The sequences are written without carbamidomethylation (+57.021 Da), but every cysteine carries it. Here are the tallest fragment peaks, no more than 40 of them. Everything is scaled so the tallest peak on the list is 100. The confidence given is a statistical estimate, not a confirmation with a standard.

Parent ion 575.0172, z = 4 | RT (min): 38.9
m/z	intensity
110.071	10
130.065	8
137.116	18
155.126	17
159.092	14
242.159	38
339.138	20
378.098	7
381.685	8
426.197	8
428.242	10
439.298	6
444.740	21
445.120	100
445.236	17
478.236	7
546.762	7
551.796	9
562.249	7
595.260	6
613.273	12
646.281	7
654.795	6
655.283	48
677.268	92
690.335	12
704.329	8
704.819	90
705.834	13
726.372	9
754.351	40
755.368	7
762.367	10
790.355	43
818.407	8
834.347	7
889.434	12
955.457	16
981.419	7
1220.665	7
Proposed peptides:
1) K[+8.0142]YDM[+15.9949]DLVVCGHHQDFWSK[+8.0142] (0.99)
PTMs: a heavy SILAC label on K1, oxidation on M4 and a heavy SILAC label on K18
Calculated monoisotopic mass: 2296.0376 Da
Explained intensity: 68%
Backbone bonds with an ion: 12 of 17
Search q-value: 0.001
Residues whose order the peaks leave open: K1-M4, C9-G10, D14-F15
Interpreted peaks:
677.268 → b5
704.819 → y11²⁺
655.283 → y10²⁺
790.355 → b6
754.351 → y12²⁺
242.159 → y2
339.138 → b5²⁺
137.116 → y1-H2O
155.126 → y1
955.457 → y7
159.092 → immonium W
889.434 → b7
690.335 → y5
613.273 → b5-CH4SO
428.242 → y3
110.071 → immonium H
818.407 → y6
478.236 → y7²⁺
646.281 → y10-H2O²⁺
562.249 → b4
378.098 → int DM[+15.9949]D
546.762 → y8²⁺

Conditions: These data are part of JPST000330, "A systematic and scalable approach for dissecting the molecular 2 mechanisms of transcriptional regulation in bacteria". The origin of the sample is Escherichia coli. Proteins were digested with trypsin. The peptide ions were fragmented by HCD; the mass spectrometer was LTQ Orbitrap Elite.